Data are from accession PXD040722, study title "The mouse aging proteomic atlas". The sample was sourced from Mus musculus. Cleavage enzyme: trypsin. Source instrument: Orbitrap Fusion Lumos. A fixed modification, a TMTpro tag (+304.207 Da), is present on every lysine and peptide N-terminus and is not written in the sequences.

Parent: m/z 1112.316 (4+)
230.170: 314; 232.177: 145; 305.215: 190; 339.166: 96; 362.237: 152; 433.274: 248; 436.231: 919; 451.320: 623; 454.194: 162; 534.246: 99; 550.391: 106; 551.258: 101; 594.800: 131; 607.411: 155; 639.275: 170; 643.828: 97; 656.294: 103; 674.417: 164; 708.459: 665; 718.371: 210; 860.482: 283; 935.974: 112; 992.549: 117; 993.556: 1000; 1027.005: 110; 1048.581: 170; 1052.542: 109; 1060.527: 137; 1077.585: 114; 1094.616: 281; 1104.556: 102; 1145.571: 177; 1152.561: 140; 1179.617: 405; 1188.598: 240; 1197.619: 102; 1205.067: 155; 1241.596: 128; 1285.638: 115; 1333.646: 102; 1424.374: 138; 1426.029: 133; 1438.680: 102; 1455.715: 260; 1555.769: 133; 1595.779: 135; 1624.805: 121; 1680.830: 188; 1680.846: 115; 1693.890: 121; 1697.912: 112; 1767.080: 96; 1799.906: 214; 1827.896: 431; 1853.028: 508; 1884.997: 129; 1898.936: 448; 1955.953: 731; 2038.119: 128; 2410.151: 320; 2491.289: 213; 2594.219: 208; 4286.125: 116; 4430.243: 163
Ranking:
* GAP(ox)GDRGEAGPP(ox)GPAGFAGPP(ox)GADGQP(ox)GAKGEP(ox)GDTGVK: 0.70
* something unlisted: 0.30
Measured neutral mass: 4445.235 Da
Explained peaks:
y1 451.320
y2 550.391
y3 607.411
y4 708.459
y7 993.556
y9 1179.617
y13 1853.028
y15 2038.119
y19++ 1197.619
y20 2491.289
b1 362.237
b2 433.274
b5 718.371
b8 1060.527
b10 1188.598
b10++ 594.800
b11 1285.638
b13 1455.715
b16 1680.830
b17 1827.896
b18 1898.936
b19 1955.953
b20++ 1027.005
b24++ 1205.067
b26 2594.219
b13-NH3 1438.680
a17 1799.906
int. AGPP(ox) 339.166
int. PP(ox)GAD 454.194
int. P(ox)GAK 674.417
int. P(ox)GAKGE 860.482
whole tag 305.215